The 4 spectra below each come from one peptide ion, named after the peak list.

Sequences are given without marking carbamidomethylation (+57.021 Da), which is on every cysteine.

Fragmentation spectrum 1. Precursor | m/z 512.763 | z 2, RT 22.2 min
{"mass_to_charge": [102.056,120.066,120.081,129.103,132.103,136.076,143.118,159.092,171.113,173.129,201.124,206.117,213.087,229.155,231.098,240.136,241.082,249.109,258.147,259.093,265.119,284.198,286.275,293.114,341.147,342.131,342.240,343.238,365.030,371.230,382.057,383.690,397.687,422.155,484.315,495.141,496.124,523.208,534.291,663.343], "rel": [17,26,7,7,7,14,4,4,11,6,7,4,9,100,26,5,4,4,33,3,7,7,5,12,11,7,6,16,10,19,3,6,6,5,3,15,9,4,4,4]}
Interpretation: ISGLIYEET (prob. 99%)
Order not shown by the fragments: I1-S2, Y6-E7
Matched peaks: y1-18 at 102.056, y1 at 120.066, immonium Y at 136.076, a2 at 173.129, b2 at 201.124, y2-18 at 231.098, b3-18 at 240.136, y2 at 249.109, b3 at 258.147, internal-GLI at 284.198, b4 at 371.230, internal-YEE at 422.155, b5 at 484.315, y4-18 at 523.208

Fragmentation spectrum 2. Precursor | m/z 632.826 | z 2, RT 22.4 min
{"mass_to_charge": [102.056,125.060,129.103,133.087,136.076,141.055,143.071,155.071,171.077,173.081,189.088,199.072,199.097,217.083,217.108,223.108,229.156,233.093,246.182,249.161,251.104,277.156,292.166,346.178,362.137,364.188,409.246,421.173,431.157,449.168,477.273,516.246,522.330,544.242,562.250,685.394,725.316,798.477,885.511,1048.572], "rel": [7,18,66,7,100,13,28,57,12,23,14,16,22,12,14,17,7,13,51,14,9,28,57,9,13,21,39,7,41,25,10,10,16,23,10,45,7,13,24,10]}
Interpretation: ESYSIYIYKV (prob. 99%)
Order not shown by the fragments: E1-S2, K9-V10
Matched peaks: a1 at 102.056, immonium Y at 136.076, a2 at 189.088, b2-18 at 199.072, b2 at 217.083, internal-SY-28 at 223.108, y2-17 at 229.156, internal-SY-18 at 233.093, y2 at 246.182, internal-IY-28 at 249.161, internal-SY at 251.104, internal-IY at 277.156, internal-YK at 292.166, internal-YSI-18 at 346.178, b3-18 at 362.137, internal-YSI at 364.188, y3 at 409.246, b4-18 at 449.168, internal-SIYI at 477.273, y4 at 522.330, b5-18 at 562.250, y5 at 685.394, b6-18 at 725.316, y6 at 798.477, y7 at 885.511, y8 at 1048.572

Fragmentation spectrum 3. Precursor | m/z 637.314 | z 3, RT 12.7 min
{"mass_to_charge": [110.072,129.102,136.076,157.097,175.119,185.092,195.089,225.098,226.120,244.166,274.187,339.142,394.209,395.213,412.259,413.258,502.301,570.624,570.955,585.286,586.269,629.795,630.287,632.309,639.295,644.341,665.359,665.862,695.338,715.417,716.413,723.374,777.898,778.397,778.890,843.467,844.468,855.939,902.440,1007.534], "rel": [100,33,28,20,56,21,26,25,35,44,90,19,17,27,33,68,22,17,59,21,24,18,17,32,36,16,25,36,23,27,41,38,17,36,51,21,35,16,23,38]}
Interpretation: NSHQNKGHYQ[Deamidated]NVVEVR (prob. 95%)
Order not shown by the fragments: N1-H3, Q4-N5, K6-H8, N11-V12, V13-E14
Matched peaks: immonium H at 110.072, immonium Y at 136.076, y1 at 175.119, b4-18^2+ at 225.098, y2 at 274.187, b3 at 339.142, y4 at 502.301, y11^2+ at 665.359, y11^2+ M+1 at 665.862, y6 at 715.417, y13-17^2+ at 777.898, y7 at 844.468, y8 at 1007.534

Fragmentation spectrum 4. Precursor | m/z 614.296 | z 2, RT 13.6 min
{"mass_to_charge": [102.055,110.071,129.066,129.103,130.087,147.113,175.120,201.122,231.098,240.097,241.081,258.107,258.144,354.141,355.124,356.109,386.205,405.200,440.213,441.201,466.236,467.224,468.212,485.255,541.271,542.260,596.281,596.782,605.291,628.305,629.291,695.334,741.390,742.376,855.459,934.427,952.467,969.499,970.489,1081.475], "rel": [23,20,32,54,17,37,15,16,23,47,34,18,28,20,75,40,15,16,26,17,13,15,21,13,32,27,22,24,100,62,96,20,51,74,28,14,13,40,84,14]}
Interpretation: EQDLLSHEQ[Deamidated]K (prob. 98%)
Order not shown by the fragments: E1-Q2, E8-Q9
Matched peaks: a1 at 102.055, immonium H at 110.071, y1-18 at 129.103, y1-17 at 130.087, y1 at 147.113, internal-LS at 201.122, b2-18 at 240.097, b2-17 at 241.081, b2 at 258.107, y2-18 at 258.144, internal-SHE at 354.141, b3-18 at 355.124, b3-17 at 356.109, y3 at 405.200, internal-LSHE at 467.224, b4-18 at 468.212, y4 at 542.260, parent-18^2+ at 605.291, y5 at 629.291, y6 at 742.376, y7 at 855.459, b8-18 at 934.427, y8 at 970.489, b9 at 1081.475

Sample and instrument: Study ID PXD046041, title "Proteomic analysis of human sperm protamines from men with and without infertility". Derived from Homo sapiens. The proteins were cleaved with trypsin. What were the spectra measured on? Orbitrap Fusion Lumos.